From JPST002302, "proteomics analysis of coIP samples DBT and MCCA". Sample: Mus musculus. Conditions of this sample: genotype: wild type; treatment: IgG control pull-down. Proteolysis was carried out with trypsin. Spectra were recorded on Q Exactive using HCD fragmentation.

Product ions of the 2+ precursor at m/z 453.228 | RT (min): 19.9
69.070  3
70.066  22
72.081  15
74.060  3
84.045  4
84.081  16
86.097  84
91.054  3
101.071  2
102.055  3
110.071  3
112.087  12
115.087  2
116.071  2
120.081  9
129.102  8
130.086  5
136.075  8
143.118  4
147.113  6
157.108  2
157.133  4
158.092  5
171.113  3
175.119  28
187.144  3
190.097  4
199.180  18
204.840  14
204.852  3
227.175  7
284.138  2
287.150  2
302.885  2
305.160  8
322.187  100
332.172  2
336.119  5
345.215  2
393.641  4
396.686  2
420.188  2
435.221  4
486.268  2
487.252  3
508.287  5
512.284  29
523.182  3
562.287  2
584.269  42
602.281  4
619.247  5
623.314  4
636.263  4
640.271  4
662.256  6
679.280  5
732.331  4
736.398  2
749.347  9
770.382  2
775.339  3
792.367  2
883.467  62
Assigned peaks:
y1: 175.119
y2: 322.187
y5: 679.280
y6: 792.367
y6^2: 396.686
b2: 227.175
b5: 584.269
y1-H2O: 157.108
y1-NH3: 158.092
y2-NH3: 305.160
y5-NH3: 662.256
y6-NH3: 775.339
a2: 199.180
immonium L/I: 86.097
immonium R-NH3: 112.087
immonium F: 120.081
immonium Y: 136.075
What it could be: {"ILYGDFR with a sodium ion in place of a proton (+21.982 Da); the site is not settled": "high"}